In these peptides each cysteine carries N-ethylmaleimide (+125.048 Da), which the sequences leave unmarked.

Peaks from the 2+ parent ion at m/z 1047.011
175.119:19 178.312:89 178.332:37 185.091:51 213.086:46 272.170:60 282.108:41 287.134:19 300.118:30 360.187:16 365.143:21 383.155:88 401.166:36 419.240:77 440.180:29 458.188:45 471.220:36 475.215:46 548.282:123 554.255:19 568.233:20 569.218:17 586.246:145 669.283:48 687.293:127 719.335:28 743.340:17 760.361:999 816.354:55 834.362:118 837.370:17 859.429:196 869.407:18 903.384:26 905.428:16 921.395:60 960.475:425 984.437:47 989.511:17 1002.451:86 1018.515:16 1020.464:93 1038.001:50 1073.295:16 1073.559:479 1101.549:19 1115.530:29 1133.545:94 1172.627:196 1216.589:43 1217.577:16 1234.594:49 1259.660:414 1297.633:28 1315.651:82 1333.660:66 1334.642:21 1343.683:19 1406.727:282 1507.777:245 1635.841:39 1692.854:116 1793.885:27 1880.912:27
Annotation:
175.119,y1
272.170,y2
419.240,y3
548.282,y4
760.361,y6
859.429,y7
960.475,y8
1073.559,y9
1172.627,y10
1259.660,y11
1406.727,y12
1507.777,y13
1635.841,y14
1692.854,y15
213.086,b2
300.118,b3
401.166,b4
458.188,b5
586.246,b6
687.293,b7
834.362,b8
921.395,b9
1020.464,b10
1133.545,b11
1234.594,b12
1333.660,b13
743.340,y6-NH3
282.108,b3-H2O
383.155,b4-H2O
440.180,b5-H2O
568.233,b6-H2O
569.218,b6-NH3
669.283,b7-H2O
816.354,b8-H2O
903.384,b9-H2O
1002.451,b10-H2O
1115.530,b11-H2O
1216.589,b12-H2O
1217.577,b12-NH3
1315.651,b13-H2O
185.091,a2
1038.001,parent-H2O 2+
287.134,TGQ internal
471.220,PSTGQ internal
Match: DPSTGQTFSVITVPDEFPR [firm, 99%]
PTMs: none; Formula: C93H141N23O32; Monoisotopic mass: 2092.0113 Da; Bonds covered: 16 of 18; Protein: Glycogen debranching enzyme (FGENESH: predicted gene_2.643, A0A0K3C9R9); Position in protein: 907-925; Protein's organism: Rhodotorula toruloides; Neutral mass: 2092.007 Da; Order not fixed by the main ion series: D1-P2, P14-D15

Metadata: Species in the dataset: Yarrowia lipolytica and Rhodotorula toruloides. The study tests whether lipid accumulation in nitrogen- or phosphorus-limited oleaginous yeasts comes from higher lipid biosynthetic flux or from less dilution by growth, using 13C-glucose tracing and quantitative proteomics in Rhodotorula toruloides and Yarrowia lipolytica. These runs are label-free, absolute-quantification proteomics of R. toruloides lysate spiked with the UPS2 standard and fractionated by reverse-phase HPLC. Sample details: strain: IFO0880; material: cells; method: label-free data-dependent acquisition, Orbitrap Fusion Lumos. The protease used was trypsin. The spectra were recorded with HCD fragmentation.